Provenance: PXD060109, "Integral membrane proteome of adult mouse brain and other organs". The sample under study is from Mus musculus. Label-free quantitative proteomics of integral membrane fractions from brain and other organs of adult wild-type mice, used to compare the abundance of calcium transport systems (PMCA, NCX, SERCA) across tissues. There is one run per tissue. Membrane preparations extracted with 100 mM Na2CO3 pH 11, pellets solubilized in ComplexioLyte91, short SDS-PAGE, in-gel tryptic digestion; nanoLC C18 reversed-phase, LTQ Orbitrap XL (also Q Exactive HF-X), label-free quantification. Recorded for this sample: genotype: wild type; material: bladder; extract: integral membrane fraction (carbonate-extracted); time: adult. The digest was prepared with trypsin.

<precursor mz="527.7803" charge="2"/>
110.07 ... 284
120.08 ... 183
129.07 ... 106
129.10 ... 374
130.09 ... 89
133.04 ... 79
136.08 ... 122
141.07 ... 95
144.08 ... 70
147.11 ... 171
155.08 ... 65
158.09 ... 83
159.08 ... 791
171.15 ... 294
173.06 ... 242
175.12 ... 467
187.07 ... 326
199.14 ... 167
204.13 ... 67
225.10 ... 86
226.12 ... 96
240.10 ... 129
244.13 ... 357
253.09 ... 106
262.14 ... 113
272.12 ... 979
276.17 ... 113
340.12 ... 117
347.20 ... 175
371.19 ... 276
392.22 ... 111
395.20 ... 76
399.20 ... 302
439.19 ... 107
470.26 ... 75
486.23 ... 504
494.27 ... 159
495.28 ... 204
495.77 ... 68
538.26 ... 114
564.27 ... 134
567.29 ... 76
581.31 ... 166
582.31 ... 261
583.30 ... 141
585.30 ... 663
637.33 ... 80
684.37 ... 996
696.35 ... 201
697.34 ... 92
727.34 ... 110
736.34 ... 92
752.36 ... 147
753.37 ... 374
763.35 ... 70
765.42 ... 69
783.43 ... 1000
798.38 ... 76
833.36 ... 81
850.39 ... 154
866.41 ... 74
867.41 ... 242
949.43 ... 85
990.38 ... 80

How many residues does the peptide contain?
10 residues.

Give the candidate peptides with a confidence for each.
DGVVVVSHDK (99%)

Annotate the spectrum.
- 147.11: y1
- 262.14: y2
- 399.20: y3
- 486.23: y4
- 585.30: y5
- 684.37: y6
- 783.43: y7
- 392.22: y7(2+)
- 173.06: b2
- 272.12: b3
- 371.19: b4
- 470.26: b5
- 129.10: y1-H2O
- 130.09: y1-NH3
- 567.29: y5-H2O
- 765.42: y7-H2O
- 244.13: a3
- 171.15: VV-CO internal
- 199.14: VV internal
- 225.10: SH internal
- 253.09: HD internal
- 340.12: SHD internal
- 439.19: VSHD internal
- 110.07: immonium H
Looks chimeric with: DANGNSFATR (2+), giving y1 175.12, b2 187.07, y2 276.17, y3 347.20, y4 494.27, y5 581.31, y8 866.41